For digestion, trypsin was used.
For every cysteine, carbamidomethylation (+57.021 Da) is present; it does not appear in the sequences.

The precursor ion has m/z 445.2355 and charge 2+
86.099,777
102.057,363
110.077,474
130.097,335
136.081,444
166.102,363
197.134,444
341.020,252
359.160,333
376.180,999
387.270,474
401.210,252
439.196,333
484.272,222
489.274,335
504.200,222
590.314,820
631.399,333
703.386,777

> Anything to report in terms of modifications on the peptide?
No modifications to list.

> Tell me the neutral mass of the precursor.
888.456 Da [(m/z − 1.00728) × 2].

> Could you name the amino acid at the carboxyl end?
Lysine [K].

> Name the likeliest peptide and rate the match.
GEITLNDK (prob. 98%)

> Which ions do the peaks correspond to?
376.18 [y3+ +NDK] | 489.27 [y4+ +L] | 590.31 [y5+ +T] | 703.39 [y6+ +I] | 401.21 [b4+] | 359.16 [y3-NH3+]